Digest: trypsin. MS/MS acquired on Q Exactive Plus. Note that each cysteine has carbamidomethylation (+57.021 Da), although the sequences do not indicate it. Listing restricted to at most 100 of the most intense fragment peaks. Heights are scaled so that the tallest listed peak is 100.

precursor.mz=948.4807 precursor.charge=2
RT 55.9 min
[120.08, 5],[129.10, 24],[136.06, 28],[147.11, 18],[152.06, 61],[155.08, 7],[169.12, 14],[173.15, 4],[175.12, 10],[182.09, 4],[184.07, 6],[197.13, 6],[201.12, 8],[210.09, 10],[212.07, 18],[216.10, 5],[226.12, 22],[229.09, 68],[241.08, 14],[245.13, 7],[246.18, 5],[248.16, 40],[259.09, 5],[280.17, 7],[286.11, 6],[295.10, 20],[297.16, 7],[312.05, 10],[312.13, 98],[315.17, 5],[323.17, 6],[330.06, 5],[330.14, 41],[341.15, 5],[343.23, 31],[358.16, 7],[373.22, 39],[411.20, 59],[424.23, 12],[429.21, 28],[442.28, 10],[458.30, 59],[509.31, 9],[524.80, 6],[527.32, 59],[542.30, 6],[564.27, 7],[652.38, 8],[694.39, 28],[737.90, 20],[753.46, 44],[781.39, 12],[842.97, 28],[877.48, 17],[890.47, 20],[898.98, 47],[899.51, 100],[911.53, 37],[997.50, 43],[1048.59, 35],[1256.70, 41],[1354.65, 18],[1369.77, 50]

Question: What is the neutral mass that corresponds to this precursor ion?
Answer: 1894.947 Da, obtained as 2 × (m/z − 1.00728).

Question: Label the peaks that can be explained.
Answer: 312.13 = b3-H2O, 229.09 = b2, 411.20 = b4-H2O, 527.32 = y5-H3PO4, 458.30 = y4, 1369.77 = y12-H3PO4, 997.50 = y8, 1256.70 = y11-H3PO4, 330.14 = b3, 248.16 = y2, 373.22 = PFK internal, 343.23 = y3-H2O, 429.21 = b4, 129.10 = y1-H2O, 147.11 = y1, 212.07 = b2-NH3, 1354.65 = y11, 201.12 = TV internal, 358.16 = IDE internal, 297.16 = NTV-H2O internal, 245.13 = PF internal, 542.30 = b5, 216.10 = NT internal, 120.08 = imm(F), 315.17 = NTV internal

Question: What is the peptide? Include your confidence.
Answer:
1. NNTVIDELPFKS[Phospho]PITK (0.99)

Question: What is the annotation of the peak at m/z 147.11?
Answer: You are looking at y1 at m/z 147.11, which corresponds to the last residue (K), charge 1+.

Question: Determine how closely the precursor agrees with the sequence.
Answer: m/z calculated: 948.4793. Resulting error: +1.4 ppm.